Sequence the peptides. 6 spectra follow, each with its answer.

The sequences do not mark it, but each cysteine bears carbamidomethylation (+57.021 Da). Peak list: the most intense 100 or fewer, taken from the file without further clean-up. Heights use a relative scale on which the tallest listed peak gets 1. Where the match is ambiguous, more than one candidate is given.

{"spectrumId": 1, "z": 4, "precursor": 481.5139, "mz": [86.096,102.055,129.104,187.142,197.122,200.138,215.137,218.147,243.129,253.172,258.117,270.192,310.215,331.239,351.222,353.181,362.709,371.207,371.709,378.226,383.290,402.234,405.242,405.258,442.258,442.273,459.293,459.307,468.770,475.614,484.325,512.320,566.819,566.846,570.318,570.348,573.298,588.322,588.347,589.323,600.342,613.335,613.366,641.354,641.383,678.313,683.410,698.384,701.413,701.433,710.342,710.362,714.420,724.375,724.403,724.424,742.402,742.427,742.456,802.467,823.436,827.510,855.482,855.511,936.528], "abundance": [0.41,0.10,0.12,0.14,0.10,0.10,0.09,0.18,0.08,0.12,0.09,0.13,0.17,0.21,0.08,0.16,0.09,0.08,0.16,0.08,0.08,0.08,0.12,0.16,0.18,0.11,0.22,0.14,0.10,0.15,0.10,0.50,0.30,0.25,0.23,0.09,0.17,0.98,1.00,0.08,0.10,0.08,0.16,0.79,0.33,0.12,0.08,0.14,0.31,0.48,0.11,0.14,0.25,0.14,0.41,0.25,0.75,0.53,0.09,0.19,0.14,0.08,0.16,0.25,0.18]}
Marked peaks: Imm-L/I at 86.096 | y1-H2O at 129.104 | a2 at 200.138 | y11³⁺ at 378.226 | y4 at 402.234 | y9²⁺ at 468.770 | y11²⁺ at 566.819 | y6 at 573.298 | b6 at 678.313 | y7 at 710.362 | y8 at 823.436 | y9 at 936.528
Best candidate: NLAYDTLPVLIHGNGPTK (prob. 90%)
Mods: none; Monoisotopic mass: 1922.0262 Da; Share of listed intensity explained: 14%; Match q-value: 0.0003; Source protein: Procollagen-lysine,2-oxoglutarate 5-dioxygenase 1 (PLOD1, Q02809)

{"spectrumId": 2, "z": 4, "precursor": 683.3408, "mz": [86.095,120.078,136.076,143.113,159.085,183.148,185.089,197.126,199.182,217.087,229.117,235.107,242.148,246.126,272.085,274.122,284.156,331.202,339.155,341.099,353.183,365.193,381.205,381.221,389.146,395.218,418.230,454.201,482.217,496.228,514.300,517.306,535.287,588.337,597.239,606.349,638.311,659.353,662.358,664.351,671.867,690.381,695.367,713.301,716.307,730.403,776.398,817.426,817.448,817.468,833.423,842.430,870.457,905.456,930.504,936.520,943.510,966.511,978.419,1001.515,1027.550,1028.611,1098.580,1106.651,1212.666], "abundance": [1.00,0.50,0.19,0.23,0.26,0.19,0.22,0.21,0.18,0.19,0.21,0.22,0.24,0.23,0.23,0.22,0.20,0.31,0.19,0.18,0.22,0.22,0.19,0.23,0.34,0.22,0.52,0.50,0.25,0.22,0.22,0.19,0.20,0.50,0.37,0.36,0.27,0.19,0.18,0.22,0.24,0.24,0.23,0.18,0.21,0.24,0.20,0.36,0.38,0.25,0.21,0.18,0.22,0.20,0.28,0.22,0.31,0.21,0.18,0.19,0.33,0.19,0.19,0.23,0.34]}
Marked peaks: Imm-L/I at 86.095 | y3 at 331.202 | int PAPS at 353.183 | int SWD at 389.146 | y4 at 418.230 | b4 at 482.217 | y11²⁺ at 514.300 | y5 at 517.306 | y6 at 588.337 | b5 at 597.239 | y13²⁺ at 606.349 | y15²⁺ at 690.381 | y8 at 730.403 | y9 at 817.448 | y21-H2O²⁺ at 966.511
Best candidate: [Gln->pyro-Glu]-QPSWDPSPVSSTVPAPSPLSAAAVSPSK (prob. 90%)
Mods: cyclisation to pyroglutamate on the N-terminus; Monoisotopic mass: 2729.3548 Da; Share of listed intensity explained: 31%; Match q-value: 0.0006; Source protein: Reticulon-4 (RTN4, Q9NQC3)

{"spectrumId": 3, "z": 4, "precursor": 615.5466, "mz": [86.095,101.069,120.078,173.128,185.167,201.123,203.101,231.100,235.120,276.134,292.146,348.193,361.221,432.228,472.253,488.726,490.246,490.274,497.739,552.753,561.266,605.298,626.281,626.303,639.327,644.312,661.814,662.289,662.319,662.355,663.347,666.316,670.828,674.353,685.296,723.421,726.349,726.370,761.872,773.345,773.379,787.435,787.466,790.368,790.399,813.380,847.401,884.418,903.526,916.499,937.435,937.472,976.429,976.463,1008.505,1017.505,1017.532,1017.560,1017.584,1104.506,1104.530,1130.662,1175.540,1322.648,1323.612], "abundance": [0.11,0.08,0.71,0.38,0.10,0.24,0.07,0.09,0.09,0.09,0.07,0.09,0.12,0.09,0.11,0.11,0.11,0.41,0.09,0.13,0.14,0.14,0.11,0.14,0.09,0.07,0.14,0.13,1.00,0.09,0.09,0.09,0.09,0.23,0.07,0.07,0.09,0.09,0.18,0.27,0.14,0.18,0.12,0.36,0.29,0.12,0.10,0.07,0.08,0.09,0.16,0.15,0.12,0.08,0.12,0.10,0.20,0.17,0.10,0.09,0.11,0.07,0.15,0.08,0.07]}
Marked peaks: Imm-L/I at 86.095 | a2 at 173.128 | b2 at 201.123 | b3 at 348.193 | y3 at 361.221 | y4-H2O at 472.253 | y5 at 605.298 | b6 at 639.327 | y6-H2O at 644.312 | y6 at 662.319 | int PHSAYE at 685.296 | b13²⁺ at 726.349 | b14²⁺ at 761.872 | y7-NH3 at 773.345 | y7 at 790.368 | y8 at 937.435 | b18-H2O²⁺ at 976.429 | b12 at 1323.612
Best candidate: SLFPGHPHSAYEQAFQGDESVR (prob. 90%)
Mods: none; Monoisotopic mass: 2458.1302 Da; Share of listed intensity explained: 37%; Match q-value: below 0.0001; Source protein: Prolow-density lipoprotein receptor-related protein 1 (LRP1, Q07954)

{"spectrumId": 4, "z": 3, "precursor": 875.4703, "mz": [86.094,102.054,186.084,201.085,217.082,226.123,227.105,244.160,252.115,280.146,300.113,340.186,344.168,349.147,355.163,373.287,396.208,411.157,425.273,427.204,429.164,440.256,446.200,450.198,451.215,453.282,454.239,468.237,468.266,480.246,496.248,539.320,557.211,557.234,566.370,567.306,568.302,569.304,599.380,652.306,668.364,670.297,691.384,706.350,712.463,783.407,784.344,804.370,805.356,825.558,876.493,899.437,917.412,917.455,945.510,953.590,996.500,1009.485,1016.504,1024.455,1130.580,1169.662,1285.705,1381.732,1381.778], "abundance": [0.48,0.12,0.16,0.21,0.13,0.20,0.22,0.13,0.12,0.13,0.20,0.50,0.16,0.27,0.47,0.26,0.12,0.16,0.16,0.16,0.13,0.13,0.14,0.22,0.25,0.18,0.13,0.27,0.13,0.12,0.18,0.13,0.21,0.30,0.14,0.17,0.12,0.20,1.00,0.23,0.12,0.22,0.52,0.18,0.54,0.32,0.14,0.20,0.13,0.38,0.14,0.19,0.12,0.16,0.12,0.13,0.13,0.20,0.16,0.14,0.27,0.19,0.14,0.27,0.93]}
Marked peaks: Imm-L/I at 86.094 | Imm-E at 102.054 | b2 at 186.084 | int LPE at 340.186 | b3 at 349.147 | int PQE at 355.163 | y3 at 373.287 | int PDSE at 429.164 | b4 at 450.198 | y5 at 599.380 | y12²⁺ at 691.384 | y6 at 712.463 | y7 at 825.558 | b8-H2O at 899.437 | b8 at 917.455 | y8 at 953.590 | b9 at 1016.504 | y10 at 1169.662 | y12 at 1381.778
Best candidate: NAYTPQEIVGGIPDSEQLLPELLK (prob. 90%)
Mods: none; Monoisotopic mass: 2623.3745 Da; Share of listed intensity explained: 46%; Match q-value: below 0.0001; Source protein: N-acetylgalactosamine-6-sulfatase (GALNS, P34059)

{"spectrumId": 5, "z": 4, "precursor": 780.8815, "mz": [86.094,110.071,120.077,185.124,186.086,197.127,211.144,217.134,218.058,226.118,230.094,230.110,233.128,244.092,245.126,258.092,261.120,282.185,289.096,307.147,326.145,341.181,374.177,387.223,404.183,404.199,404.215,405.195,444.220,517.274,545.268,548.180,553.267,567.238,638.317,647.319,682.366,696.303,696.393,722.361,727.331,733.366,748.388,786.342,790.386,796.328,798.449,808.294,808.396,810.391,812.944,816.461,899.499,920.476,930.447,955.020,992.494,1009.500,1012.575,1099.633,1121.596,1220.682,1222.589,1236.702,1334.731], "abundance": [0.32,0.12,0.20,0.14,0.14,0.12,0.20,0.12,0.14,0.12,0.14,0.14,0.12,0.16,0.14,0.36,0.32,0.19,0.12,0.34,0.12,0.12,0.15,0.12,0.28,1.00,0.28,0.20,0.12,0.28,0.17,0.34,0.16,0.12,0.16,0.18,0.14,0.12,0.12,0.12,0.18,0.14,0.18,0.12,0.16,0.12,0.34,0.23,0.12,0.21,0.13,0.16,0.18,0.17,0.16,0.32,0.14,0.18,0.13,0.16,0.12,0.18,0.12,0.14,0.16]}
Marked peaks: Imm-L/I at 86.094 | Imm-H at 110.071 | b2 at 218.058 | y2 at 307.147 | y3 at 404.199 | y4 at 517.274 | b5 at 548.180 | y7 at 798.449 | b7 at 808.294 | y8 at 899.499 | y17²⁺ at 955.020 | y9 at 1012.575 | y10 at 1099.633 | y11 at 1236.702
Best candidate: GCSNEPYFGSLTALVCQHSITPLALPCK (prob. 90%)
Mods: only the fixed ones; Monoisotopic mass: 3119.4878 Da; Share of listed intensity explained: 33%; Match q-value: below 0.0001; Source protein: Tensin-3 (TNS3, Q68CZ2)

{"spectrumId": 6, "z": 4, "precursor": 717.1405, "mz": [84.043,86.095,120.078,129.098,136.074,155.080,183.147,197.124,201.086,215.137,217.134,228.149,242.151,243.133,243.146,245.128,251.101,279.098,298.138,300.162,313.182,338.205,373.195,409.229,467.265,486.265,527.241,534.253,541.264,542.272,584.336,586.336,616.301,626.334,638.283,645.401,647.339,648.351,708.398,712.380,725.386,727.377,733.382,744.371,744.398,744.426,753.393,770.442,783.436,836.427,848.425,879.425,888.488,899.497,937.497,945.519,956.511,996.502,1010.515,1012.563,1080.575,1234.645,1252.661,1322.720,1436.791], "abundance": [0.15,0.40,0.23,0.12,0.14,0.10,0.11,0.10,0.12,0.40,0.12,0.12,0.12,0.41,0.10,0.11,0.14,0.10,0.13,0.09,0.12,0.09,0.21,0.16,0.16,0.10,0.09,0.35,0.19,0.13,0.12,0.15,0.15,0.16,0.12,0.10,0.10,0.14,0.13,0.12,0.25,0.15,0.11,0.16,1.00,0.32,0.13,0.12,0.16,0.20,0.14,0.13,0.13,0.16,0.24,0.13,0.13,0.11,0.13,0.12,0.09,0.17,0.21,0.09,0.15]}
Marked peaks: Imm-L/I at 86.095 | a2 at 215.137 | b2 at 243.133 | b3-H2O at 338.205 | int QLM at 373.195 | y5 at 534.253 | int PLTND at 541.264 | int PLTND iso1 at 542.272 | b5 at 584.336 | y6 at 647.339 | b6 at 712.380 | y7-NH3 at 727.377 | y7 at 744.398 | b8-H2O at 937.497 | b18-NH3²⁺ at 996.502 | b11-H2O at 1234.645 | b11 at 1252.661 | b24-H2O²⁺ at 1322.720 | b13 at 1436.791
Best candidate: EIIEVQKDPEALAQLMLSIPLTNDGK (prob. 90%)
Mods: none; Monoisotopic mass: 2864.5205 Da; Share of listed intensity explained: 43%; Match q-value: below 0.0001; Source protein: DCC-interacting protein 13-beta (APPL2, Q8NEU8)

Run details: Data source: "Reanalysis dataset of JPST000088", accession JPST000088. Biological source: Homo sapiens. Raw data were re-searched with three search engines and a combined score under target-decoy FDR control. Runs are repeated analyses of the same fibroblast line, with no experimental groups. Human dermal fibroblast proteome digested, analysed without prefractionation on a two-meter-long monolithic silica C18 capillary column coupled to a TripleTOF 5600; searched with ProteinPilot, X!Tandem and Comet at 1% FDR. Protein cleavage by trypsin. MS instrument: TripleTOF 5600.